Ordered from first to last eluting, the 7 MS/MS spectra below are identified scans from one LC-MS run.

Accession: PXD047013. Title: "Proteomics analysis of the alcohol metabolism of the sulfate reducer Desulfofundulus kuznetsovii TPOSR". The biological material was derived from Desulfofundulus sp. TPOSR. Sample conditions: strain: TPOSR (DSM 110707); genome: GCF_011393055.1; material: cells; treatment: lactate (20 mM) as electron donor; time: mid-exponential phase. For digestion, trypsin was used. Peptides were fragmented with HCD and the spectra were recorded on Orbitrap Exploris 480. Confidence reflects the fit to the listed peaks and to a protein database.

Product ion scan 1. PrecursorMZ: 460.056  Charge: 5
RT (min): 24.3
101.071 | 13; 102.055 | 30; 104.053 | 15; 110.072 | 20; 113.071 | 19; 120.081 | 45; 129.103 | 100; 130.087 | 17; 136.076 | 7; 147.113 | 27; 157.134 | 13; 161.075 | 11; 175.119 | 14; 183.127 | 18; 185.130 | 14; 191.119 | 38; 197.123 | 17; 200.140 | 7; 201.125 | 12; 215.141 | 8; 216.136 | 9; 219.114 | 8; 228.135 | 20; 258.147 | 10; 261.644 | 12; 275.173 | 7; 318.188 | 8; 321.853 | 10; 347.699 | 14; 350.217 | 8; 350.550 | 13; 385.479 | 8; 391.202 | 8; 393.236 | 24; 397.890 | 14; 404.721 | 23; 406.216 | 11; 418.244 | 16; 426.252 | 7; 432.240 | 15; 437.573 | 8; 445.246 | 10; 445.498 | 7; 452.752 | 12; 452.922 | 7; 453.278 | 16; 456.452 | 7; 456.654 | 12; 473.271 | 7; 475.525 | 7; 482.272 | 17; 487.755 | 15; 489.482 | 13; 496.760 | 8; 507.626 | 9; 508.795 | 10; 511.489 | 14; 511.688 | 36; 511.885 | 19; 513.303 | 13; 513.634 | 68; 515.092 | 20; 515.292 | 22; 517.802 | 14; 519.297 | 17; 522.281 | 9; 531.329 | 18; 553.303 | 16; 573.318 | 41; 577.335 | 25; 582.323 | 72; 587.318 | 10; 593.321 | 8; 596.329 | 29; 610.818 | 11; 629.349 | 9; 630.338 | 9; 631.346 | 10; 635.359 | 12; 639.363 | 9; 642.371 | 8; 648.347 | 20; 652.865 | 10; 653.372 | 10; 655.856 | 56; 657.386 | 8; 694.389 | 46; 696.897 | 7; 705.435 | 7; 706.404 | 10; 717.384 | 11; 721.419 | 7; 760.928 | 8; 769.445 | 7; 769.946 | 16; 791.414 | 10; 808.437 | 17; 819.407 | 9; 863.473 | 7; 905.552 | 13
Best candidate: RVHELAKELDIESKELMQK
Probability: 0.99
Chemical formula: C99H170N28O32S
Monoisotopic mass: 2295.2257 Da
Cleavages seen: 14 of 18
Protein: Translation initiation factor IF-2 (infB, A0A1M6B4N7)
Peak annotations:
immonium Q	101.071
immonium E	102.055
immonium M	104.053
immonium H	110.072
b2-NH3²⁺	120.081
y1-H2O	129.103
y1-NH3	130.087
y1	147.113
b3²⁺	197.123
y2-NH3	258.147
b4²⁺	261.644
y2	275.173
b5²⁺	318.188
b8³⁺	321.853
b3	393.236
b10³⁺	397.890
y3	406.216
y7²⁺	432.240
y11³⁺	445.246
prec-H2O⁵⁺	456.452
prec-NH3⁵⁺	456.654
b8-H2O²⁺	473.271
b8²⁺	482.272
y8-H2O²⁺	487.755
y8²⁺	496.760
y4	519.297
b4	522.281
y9²⁺	553.303
b10-H2O²⁺	587.318
b15³⁺	593.321
b10²⁺	596.329
y10²⁺	610.818
y5-H2O	630.338
b5	635.359
y5	648.347
b11²⁺	652.865
b11²⁺+i	653.372
b6	706.404
b12²⁺	717.384
y7	863.473

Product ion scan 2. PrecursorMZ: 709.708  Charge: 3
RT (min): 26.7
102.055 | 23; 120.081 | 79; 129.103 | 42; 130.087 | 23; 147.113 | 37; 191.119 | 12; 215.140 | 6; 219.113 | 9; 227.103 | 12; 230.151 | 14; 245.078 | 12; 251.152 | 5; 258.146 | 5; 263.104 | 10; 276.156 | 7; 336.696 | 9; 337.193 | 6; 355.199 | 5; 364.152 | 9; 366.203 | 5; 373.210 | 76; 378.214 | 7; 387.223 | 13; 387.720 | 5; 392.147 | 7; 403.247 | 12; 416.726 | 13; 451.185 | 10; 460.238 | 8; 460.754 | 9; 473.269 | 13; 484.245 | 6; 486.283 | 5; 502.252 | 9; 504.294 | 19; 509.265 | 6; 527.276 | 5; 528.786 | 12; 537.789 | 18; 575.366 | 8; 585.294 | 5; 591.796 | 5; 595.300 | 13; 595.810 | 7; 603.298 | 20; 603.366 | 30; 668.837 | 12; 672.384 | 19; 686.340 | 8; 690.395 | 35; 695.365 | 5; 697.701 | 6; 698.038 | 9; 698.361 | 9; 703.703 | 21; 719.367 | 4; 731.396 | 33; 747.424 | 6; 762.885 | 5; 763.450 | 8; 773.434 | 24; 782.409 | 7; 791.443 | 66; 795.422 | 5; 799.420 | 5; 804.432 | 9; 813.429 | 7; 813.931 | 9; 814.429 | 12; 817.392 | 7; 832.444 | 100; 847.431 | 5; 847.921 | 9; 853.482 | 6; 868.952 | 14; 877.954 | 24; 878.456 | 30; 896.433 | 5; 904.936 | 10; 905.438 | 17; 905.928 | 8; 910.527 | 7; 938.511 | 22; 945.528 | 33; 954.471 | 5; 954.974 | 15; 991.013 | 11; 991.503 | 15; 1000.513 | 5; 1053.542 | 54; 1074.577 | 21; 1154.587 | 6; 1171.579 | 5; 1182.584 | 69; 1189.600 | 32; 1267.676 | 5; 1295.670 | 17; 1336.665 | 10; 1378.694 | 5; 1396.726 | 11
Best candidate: RFVTVSTFDEITKTEPEK
Probability: 0.99
Chemical formula: C95H151N23O32
Monoisotopic mass: 2126.0895 Da
Cleavages seen: 15 of 17
Peak annotations:
immonium E	102.055
immonium F	120.081
y1-H2O	129.103
y1-NH3	130.087
y1	147.113
IT internal	215.140
EP internal	227.103
TK internal	230.151
DE internal	245.078
y2-H2O	258.146
FD internal	263.104
y2	276.156
b6-H2O²⁺	336.696
b6-NH3²⁺	337.193
y3-H2O	355.199
TFD internal	364.152
y6²⁺	366.203
y3	373.210
b7-H2O²⁺	387.223
FDE internal	392.147
b3	403.247
y7²⁺	416.726
STFD internal	451.185
b8-H2O²⁺	460.754
y8²⁺	473.269
y4-H2O	484.245
b4-H2O	486.283
y4	502.252
b4	504.294
b9²⁺	527.276
y9-H2O²⁺	528.786
y9²⁺	537.789
a5	575.366
y5-H2O	585.294
b10²⁺	591.796
y10²⁺	595.300
y5	603.298
b5	603.366
y11²⁺	668.837
b6-H2O	672.384
b6	690.395
prec-H2O³⁺	703.703
y12²⁺	719.367
y6	731.396
y13²⁺	762.885
a7	763.450
b7-H2O	773.434
b7	791.443
b14-H2O²⁺	804.432
b14²⁺	813.429
b14²⁺+i	813.931
y7-H2O	814.429
y7	832.444
b15-H2O²⁺	868.952
b15²⁺	877.954
b15²⁺+i	878.456
b8	938.511
y8	945.528
b9	1053.542
y9	1074.577
a10	1154.587
y10-H2O	1171.579
b10	1182.584
y10	1189.600
a11	1267.676
b11	1295.670
y11	1336.665
b12-H2O	1378.694
b12	1396.726

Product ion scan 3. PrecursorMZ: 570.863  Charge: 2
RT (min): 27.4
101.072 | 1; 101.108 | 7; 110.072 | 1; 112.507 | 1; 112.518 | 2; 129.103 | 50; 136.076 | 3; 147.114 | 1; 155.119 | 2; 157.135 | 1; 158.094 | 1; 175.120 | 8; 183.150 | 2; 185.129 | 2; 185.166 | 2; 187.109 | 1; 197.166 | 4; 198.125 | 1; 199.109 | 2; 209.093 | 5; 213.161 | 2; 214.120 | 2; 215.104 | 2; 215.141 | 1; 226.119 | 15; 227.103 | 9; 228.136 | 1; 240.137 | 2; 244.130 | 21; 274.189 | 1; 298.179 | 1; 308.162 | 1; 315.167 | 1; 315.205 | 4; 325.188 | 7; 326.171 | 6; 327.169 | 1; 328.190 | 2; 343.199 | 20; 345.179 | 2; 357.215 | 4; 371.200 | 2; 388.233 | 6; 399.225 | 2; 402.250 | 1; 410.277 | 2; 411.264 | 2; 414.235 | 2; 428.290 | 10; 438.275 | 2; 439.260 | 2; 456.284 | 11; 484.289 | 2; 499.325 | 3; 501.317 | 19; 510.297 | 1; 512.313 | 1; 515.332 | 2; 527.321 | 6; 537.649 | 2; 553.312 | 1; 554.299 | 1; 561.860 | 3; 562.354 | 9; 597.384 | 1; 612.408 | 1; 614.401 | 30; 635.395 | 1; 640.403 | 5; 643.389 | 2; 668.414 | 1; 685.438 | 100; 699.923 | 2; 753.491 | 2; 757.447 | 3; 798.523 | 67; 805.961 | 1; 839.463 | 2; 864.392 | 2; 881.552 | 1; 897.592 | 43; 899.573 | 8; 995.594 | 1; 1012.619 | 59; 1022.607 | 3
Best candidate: KDVIAILNVR
Probability: 0.99
Chemical formula: C51H93N15O14
Monoisotopic mass: 1139.7026 Da
Cleavages seen: 9 of 9
Protein: DUF370 domain-containing protein (SAMN02745219_00790, A0A1M6D1N4)
Peak annotations:
a1	101.108
IA-CO internal	157.135
y1-NH3	158.094
y1	175.120
IA internal	185.129
VI-CO internal	185.166
DV-CO internal	187.109
VI internal	213.161
NV internal	214.120
DV internal	215.104
b2-H2O	226.119
b2-NH3	227.103
LN internal	228.136
b2	244.130
y2	274.189
a3	315.205
b3-H2O	325.188
b3-NH3	326.171
DVI internal	328.190
b3	343.199
y3	388.233
DVIA internal	399.225
a4	428.290
b4-H2O	438.275
b4-NH3	439.260
b4	456.284
y4-NH3	484.289
a5	499.325
y4	501.317
b5-NH3	510.297
b5	527.321
prec-H2O²⁺	561.860
prec-NH3²⁺	562.354
a6	612.408
y5	614.401
b6	640.403
y6-NH3	668.414
y6	685.438
b7	753.491
y7	798.523
y8	897.592
y9-NH3	995.594
y9	1012.619
Looks chimeric with: DKTLGIIGLGR [z=2] - b3 345.179, y4 402.250, y5 515.332, y9 899.573

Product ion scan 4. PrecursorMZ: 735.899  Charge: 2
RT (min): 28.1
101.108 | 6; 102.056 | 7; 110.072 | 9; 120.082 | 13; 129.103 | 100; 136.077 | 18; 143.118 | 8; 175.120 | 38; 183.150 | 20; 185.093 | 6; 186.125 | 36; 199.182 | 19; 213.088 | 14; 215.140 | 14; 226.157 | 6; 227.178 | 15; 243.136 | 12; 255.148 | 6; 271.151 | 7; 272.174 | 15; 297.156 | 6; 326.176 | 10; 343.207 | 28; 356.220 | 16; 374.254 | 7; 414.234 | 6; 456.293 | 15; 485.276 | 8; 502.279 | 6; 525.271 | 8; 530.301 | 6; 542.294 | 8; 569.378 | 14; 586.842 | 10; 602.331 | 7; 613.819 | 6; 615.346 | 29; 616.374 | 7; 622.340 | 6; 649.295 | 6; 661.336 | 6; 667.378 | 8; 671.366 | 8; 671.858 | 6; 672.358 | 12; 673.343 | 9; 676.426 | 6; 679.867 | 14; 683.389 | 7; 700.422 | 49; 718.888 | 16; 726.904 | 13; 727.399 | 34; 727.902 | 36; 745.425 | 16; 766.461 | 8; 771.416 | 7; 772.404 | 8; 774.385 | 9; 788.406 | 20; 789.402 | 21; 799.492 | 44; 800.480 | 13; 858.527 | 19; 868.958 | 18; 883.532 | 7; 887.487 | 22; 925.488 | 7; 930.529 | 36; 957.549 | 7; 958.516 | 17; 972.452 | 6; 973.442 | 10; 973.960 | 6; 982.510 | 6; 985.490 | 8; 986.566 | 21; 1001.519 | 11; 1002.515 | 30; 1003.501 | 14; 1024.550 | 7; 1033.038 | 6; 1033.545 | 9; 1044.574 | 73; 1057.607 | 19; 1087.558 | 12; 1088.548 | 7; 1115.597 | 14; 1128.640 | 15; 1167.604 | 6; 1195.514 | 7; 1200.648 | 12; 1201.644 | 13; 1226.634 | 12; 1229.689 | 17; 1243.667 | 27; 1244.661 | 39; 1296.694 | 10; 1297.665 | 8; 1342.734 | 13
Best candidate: GGRLEAVWQGIER
Probability: 0.90
Chemical formula: C64H103N21O19
Monoisotopic mass: 1469.7739 Da
Cleavages seen: 7 of 12
Protein: GTP 3',8-cyclase (moaA, A0A1M6ACG8)
Peak annotations:
immonium E	102.056
y1	175.120
b3	271.151
y5	602.331
b7	683.389
prec-H2O²⁺	726.904
prec-NH3²⁺	727.399
prec-NH3²⁺+i	727.902
y6	788.406
y7	887.487
y8	958.516
y9	1087.558
y10	1200.648
y10+i	1201.644
b12	1296.694

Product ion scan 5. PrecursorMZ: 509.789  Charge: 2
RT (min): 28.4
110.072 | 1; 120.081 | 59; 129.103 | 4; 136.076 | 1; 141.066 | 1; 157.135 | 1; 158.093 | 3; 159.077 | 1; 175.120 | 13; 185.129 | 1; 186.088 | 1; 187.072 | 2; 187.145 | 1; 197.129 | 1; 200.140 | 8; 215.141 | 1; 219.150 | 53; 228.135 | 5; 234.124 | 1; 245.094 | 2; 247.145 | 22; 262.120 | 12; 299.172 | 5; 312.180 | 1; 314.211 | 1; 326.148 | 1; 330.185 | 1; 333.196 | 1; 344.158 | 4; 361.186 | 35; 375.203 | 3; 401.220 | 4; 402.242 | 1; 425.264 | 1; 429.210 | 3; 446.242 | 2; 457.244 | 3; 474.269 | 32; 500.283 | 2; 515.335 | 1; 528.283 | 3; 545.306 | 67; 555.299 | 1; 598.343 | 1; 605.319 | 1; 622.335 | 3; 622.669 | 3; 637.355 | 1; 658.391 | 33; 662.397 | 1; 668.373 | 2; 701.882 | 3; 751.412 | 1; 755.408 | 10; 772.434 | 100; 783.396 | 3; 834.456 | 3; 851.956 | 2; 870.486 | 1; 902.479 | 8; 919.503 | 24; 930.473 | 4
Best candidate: VFNLAIGER
Probability: 0.99
Chemical formula: C46H75N13O13
Monoisotopic mass: 1017.5607 Da
Cleavages seen: 7 of 8
Peak annotations:
immonium F	120.081
LA-CO internal	157.135
y1-NH3	158.093
GE-CO internal	159.077
y1	175.120
LA internal	185.129
GE internal	187.072
NL-CO internal	200.140
a2	219.150
NL internal	228.135
FN-CO internal	234.124
b2	247.145
FN internal	262.120
NLA internal	299.172
a3	333.196
b3-NH3	344.158
b3	361.186
FNL internal	375.203
FNLA internal	446.242
b4-NH3	457.244
b4	474.269
b5-NH3	528.283
b5	545.306
b6	658.391
y7-NH3	755.408
y7	772.434
y8-NH3	902.479
y8	919.503

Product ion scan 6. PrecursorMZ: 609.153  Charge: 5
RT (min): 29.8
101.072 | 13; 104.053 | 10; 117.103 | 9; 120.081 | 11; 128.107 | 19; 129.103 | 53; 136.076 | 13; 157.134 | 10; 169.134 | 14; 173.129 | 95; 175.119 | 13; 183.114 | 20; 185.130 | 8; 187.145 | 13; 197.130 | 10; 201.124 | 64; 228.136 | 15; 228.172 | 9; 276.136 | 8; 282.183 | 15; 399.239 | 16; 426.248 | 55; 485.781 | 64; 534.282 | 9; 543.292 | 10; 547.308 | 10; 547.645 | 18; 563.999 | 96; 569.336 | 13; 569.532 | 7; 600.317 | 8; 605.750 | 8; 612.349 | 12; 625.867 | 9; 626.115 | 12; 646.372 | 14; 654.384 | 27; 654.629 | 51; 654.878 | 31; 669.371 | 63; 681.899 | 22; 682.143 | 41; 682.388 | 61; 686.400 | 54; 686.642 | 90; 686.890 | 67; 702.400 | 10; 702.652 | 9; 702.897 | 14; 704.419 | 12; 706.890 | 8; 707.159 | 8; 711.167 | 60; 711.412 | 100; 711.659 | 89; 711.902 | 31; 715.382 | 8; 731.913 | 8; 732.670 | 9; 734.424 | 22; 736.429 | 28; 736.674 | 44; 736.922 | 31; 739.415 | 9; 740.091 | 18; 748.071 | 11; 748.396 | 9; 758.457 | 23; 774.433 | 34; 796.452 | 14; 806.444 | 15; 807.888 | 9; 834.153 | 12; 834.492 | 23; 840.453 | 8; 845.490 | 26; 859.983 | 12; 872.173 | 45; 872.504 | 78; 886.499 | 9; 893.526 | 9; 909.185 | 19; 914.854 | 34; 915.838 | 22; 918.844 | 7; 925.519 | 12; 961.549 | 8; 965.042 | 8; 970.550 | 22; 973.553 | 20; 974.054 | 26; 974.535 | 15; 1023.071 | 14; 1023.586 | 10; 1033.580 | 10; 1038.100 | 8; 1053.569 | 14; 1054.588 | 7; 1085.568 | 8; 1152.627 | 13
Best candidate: VTVQNLEVVRVDPERNLLAVKGSVPGPR
Probability: 0.90
Chemical formula: C133H229N41O40
Monoisotopic mass: 3040.7146 Da
Cleavages seen: 11 of 27
Protein: Large ribosomal subunit protein uL3 (rplC, A0A1M6G7L0)
Peak annotations:
immonium Q	101.072
a2	173.129
y1	175.119
b2-H2O	183.114
b2	201.124
b3-H2O	282.183
y8²⁺	399.239
y4	426.248
y16³⁺	563.999
prec-NH3⁵⁺	605.750
y6	612.349
y7	669.371
y22³⁺	796.452
y23³⁺	834.153
y23³⁺+i	834.492
y16²⁺	845.490
y24³⁺	872.173
y24³⁺+i	872.504
y25³⁺	914.854

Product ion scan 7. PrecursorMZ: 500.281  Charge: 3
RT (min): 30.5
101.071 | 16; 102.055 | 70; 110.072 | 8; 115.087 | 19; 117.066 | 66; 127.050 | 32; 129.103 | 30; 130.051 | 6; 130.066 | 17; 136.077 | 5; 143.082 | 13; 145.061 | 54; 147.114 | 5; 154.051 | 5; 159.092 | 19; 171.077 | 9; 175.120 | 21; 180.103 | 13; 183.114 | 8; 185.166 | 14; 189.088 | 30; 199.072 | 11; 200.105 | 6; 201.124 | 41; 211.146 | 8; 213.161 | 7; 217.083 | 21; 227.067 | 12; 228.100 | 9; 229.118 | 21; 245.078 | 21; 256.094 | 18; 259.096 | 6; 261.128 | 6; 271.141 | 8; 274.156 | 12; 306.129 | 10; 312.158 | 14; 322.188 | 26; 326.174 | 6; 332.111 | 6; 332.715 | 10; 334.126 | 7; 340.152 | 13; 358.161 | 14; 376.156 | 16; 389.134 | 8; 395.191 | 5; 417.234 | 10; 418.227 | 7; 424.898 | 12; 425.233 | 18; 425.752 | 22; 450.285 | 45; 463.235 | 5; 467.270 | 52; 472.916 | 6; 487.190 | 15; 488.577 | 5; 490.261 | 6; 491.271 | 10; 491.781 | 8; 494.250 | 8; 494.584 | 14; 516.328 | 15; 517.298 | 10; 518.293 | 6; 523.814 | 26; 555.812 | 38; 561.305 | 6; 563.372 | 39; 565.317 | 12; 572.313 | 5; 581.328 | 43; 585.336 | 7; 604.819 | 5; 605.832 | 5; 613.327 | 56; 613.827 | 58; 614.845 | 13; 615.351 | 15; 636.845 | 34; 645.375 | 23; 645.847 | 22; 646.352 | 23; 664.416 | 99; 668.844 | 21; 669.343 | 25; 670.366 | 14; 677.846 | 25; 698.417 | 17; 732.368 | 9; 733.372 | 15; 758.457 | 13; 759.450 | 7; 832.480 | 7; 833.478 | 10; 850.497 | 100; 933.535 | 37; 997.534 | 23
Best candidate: AAQVEELLEAAARK
Probability: 0.90
Chemical formula: C64H111N19O22
Monoisotopic mass: 1497.8151 Da
Cleavages seen: 7 of 13
Protein: DUF7744 domain-containing protein (SAMN02745219_00714, A0A1M6CPV5)
Peak annotations:
immonium Q	101.071
immonium E	102.055
a2	115.087
y1-H2O	129.103
b2	143.082
y1	147.114
b3	271.141
y5	516.328
y10²⁺	565.317
y11²⁺	614.845
y11²⁺+i	615.351
y6	645.375
y12-NH3²⁺	670.366
y7	758.457
Looks chimeric with: GSEDIM(+15.99)WTIKFR [z=3] - b2 145.061, y1 175.120, y2 322.188, b4 389.134, y3 450.285, y4 563.372, y5 664.416, y6 850.497, y7 997.534